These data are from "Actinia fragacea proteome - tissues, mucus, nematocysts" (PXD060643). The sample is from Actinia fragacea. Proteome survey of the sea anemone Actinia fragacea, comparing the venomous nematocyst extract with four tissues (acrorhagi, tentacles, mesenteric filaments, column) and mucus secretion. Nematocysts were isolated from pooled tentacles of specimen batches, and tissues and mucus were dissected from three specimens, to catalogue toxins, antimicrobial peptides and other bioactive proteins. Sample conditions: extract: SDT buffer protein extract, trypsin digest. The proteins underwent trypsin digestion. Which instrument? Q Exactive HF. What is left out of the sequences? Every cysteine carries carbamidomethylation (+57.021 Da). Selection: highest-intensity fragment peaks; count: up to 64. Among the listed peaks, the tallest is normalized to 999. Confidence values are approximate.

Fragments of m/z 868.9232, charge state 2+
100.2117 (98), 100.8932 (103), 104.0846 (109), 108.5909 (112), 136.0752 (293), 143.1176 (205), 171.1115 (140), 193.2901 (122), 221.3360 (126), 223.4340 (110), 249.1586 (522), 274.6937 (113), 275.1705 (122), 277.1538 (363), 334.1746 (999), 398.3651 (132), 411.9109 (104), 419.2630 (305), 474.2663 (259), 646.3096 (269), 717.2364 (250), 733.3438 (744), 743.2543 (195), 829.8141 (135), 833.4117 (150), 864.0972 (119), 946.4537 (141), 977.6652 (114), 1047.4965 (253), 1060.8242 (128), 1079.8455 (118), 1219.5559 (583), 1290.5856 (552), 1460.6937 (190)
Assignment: LYGIAGDTNVSGDAQQK, 0.99
PTMs: none | Calculated mass: 1735.8377 Da | Bond coverage: 10 of 16 | From protein: Fructose-1,6-bisphosphatase isozyme 2 (LOC116299279, A0A6P8I5E0) | Residues: 53-69 | Measured neutral mass: 1735.832 Da | Residues whose order the peaks leave open: L1-Y2, G6-D7, N9-V10, G12-D13, A14-Q15, Q16-K17
Peak labels: y2 = 275.1705, y4 = 474.2663, y6 = 646.3096, y7 = 733.3438, y9 = 946.4537, y10 = 1047.4965, y12 = 1219.5559, y13 = 1290.5856, y15 = 1460.6937, b2 = 277.1538, b3 = 334.1746, a2 = 249.1586, internal-GI-CO = 143.1176, internal-GI = 171.1115, immonium Y = 136.0752